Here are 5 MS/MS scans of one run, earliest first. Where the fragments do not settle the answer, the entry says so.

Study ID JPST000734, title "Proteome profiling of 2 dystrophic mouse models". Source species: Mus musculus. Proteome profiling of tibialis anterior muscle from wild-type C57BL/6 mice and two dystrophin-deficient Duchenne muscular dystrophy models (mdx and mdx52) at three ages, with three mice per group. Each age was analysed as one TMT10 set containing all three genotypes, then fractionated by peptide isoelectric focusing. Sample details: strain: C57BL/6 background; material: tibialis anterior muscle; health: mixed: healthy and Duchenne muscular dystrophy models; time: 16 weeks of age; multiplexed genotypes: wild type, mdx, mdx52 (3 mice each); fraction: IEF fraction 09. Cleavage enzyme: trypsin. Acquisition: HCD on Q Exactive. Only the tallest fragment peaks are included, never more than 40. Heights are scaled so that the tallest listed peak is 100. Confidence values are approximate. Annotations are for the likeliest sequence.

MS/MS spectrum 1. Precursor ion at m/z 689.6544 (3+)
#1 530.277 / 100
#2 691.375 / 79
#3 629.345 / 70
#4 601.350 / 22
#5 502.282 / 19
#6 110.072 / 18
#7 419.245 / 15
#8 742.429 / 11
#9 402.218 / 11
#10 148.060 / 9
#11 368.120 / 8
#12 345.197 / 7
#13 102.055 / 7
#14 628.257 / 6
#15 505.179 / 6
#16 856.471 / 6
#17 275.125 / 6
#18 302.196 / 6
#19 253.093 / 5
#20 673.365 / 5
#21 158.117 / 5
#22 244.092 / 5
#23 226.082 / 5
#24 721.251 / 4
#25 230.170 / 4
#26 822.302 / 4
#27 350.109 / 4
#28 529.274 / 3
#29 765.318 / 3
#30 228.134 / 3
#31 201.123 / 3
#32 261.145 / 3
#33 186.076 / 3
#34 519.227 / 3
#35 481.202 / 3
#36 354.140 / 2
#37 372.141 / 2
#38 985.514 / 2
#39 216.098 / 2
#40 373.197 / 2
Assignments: 148.060 -> y1 +E; 261.145 -> y2 +L; 628.257 -> y5 +HDD; 765.318 -> y6 +H; 345.197 -> b1 +(+229.16)-D; 402.218 -> b2 +G; 530.277 -> b3 +Q; 629.345 -> b4 +V; 742.429 -> b5 +I; 856.471 -> b6 +N; 985.514 -> b7 +E; 502.282 -> a3; 601.350 -> a4; 216.098 -> internal-NE-28; 226.082 -> internal-NE-18; 228.134 -> internal-QV; 244.092 -> internal-NE; 253.093 -> internal-HD; 275.125 -> internal-HH; 354.140 -> internal-SQ(+0.98)H; 368.120 -> internal-HDD; 481.202 -> internal-HDDL; 505.179 -> internal-HHDD; 102.055 -> imm. E; 110.072 -> imm. H; 230.170 -> tag ion
Rank 1: (+229.16)-DGQVINETSQ(+0.98)HHDDLE [very likely, 85%]; (+229.16)-DGQVINETSQHHDDLE as its M+1 isotope [long shot, 10%]

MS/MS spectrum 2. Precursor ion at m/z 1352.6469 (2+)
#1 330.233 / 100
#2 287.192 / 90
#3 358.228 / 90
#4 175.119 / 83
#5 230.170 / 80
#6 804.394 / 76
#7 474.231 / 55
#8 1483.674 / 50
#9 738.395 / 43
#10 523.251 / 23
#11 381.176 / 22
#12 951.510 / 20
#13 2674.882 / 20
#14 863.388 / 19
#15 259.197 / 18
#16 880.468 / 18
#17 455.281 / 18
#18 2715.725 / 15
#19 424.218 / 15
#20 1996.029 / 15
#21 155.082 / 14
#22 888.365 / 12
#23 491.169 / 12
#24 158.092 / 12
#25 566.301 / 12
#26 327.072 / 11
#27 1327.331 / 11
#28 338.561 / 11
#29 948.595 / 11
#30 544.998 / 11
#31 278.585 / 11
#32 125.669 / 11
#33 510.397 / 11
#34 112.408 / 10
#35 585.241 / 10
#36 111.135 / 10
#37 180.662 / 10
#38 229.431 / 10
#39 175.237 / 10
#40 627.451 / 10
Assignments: 175.119 -> y1 +R; 474.231 -> y4 +PSD; 1483.674 -> y17; 287.192 -> b1 +(+229.16)-G; 358.228 -> b2 +A; 455.281 -> b3 +P; 738.395 -> b6 +PGE; 880.468 -> b8 +AA; 951.510 -> b9 +A; 158.092 -> y1-17; 259.197 -> a1; 330.233 -> a2; 155.082 -> internal-PG; 381.176 -> internal-PPGE; 523.251 -> internal-PPGEAA; 230.170 -> tag ion
Rank 1: (+229.16)-GAPPGEAAAPGDGPGGGGSGGLSPEPSDR as its M+1 isotope [very likely, 90%]

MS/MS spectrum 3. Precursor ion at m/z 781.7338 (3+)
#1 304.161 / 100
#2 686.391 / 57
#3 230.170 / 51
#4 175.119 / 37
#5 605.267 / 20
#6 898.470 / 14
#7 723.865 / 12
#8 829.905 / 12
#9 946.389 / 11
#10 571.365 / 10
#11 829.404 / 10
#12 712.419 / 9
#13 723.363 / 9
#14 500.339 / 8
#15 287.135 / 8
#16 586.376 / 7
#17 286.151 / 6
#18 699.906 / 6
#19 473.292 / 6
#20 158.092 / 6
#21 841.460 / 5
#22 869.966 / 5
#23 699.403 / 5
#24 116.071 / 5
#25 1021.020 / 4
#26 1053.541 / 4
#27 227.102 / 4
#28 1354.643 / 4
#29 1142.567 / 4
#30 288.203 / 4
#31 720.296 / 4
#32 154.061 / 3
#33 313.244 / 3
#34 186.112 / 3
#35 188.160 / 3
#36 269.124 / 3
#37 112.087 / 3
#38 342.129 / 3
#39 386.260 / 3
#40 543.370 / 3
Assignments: 175.119 -> y1 +R; 304.161 -> y2 +E; 605.267 -> y4 +WD; 720.296 -> y5 +D; 946.389 -> y7 +PE; 723.363 -> y10^2 +AAK(+229.16); 829.404 -> y12^2 +PD; 571.365 -> b2 +(+229.16)-IK(+100.02); 686.391 -> b3 +D; 898.470 -> b5 +PD; 699.403 -> b8^2 +AAK(+229.16); 869.966 -> b11^2 +PED; 158.092 -> y1-17; 286.151 -> y2-18; 287.135 -> y2-17; 543.370 -> a2; 227.102 -> internal-PE; 342.129 -> internal-PED; 500.339 -> internal-AAK(+229.16); 712.419 -> internal-PDAAK(+229.16); 112.087 -> imm. R-17; 230.170 -> tag ion; 699.906 -> b8^2 M+1; 723.865 -> y10^2 M+1; 829.905 -> y12^2 M+1
Rank 1: (+229.16)-IK(+100.02)DPDAAK(+229.16)PEDWDER [very likely, 90%]

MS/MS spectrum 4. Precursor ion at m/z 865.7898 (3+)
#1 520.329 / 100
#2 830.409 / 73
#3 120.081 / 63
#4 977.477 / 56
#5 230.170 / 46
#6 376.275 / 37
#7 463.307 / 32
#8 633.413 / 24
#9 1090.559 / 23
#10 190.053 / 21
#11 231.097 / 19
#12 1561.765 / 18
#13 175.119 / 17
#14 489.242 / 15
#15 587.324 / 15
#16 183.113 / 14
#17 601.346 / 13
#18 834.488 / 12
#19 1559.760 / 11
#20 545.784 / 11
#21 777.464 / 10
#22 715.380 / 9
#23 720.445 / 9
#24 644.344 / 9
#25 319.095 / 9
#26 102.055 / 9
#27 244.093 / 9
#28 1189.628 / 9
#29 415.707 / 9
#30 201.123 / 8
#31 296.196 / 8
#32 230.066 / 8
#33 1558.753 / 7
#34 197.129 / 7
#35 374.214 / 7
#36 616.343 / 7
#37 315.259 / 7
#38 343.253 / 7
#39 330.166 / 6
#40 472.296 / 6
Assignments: 376.275 -> y1 +K(+229.16); 463.307 -> y2 +S; 520.329 -> y3 +G; 633.413 -> y4 +L; 720.445 -> y5 +S; 777.464 -> y6 +G; 834.488 -> y7 +G; 587.324 -> b2 +(+229.16)-EK(+100.02); 644.344 -> b3 +G; 715.380 -> b4 +A; 830.409 -> b5 +D; 415.707 -> b5^2; 977.477 -> b6 +F; 489.242 -> b6^2; 1090.559 -> b7 +L; 545.784 -> b7^2; 1189.628 -> b8 +V; 183.113 -> internal-VT-18; 201.123 -> internal-VT; 231.097 -> internal-TE; 244.093 -> internal-EN; 330.166 -> internal-VTE; 102.055 -> imm. E; 120.081 -> imm. F; 230.170 -> tag ion
Rank 1: (+229.16)-EK(+100.02)GADFLVTEVENGGSLGSK(+229.16) [very likely, 90%]

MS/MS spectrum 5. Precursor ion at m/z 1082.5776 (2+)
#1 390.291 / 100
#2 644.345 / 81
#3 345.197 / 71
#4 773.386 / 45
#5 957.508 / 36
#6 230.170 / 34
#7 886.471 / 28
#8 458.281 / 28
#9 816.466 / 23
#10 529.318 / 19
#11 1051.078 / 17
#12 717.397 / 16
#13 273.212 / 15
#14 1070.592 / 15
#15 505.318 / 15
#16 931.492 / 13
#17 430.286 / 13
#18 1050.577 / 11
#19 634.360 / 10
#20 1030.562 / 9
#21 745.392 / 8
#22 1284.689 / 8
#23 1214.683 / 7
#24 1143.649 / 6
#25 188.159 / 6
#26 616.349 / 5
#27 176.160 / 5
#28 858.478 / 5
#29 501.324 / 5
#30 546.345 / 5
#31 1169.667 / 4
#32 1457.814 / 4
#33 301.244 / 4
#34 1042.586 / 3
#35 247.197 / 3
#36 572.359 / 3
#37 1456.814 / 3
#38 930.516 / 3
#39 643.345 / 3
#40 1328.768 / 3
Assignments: nothing assigned
Rank 1: not identified